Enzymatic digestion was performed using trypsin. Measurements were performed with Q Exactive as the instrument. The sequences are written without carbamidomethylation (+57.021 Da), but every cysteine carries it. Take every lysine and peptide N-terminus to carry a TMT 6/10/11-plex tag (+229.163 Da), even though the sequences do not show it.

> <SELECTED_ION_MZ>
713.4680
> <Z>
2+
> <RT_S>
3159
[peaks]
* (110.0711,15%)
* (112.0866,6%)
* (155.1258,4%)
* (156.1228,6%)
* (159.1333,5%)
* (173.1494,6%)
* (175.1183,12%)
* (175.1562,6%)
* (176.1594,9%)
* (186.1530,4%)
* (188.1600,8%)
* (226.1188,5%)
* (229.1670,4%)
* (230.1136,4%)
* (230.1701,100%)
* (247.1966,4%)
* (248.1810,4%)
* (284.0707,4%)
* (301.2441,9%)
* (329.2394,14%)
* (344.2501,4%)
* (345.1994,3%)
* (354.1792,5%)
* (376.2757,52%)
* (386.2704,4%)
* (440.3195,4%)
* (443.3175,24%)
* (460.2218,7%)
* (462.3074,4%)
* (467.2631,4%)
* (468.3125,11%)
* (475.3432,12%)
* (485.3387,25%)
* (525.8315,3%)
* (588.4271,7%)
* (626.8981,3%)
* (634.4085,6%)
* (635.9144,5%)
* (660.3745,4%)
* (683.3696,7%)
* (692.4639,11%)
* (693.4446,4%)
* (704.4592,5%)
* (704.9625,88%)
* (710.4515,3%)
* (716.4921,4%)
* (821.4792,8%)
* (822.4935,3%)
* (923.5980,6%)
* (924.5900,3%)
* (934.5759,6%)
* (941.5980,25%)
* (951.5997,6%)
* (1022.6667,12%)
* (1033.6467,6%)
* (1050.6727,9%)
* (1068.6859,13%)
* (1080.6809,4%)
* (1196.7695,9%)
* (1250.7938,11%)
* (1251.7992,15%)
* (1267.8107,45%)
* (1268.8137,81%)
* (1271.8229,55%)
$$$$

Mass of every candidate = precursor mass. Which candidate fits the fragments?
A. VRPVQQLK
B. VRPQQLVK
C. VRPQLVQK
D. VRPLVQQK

Pick B, VRPQQLVK. Number of matched b and y ions: 6 for A, 11 for B, 8 for C and 6 for D.

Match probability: 99%
Ion assignments: imm(R-NH3) (112.0866); cleaved tag (230.1701); a1 (301.2441); b1 (329.2394); internal PQQ (354.1792); y1 (376.2757); internal PQQL (467.2631); b2-NH3 (468.3125); y2 (475.3432); b2 (485.3387); b7^2 (525.8315); y3 (588.4271); prec-H2O^2 (704.4592); prec-NH3^2 (704.9625); b4 (710.4515); y4 (716.4921); b5-NH3 (821.4792); a6 (923.5980); b6-NH3 (934.5759); y6 (941.5980); b6 (951.5997); a7 (1022.6667); b7-NH3 (1033.6467); b7 (1050.6727); y7-NH3 (1080.6809)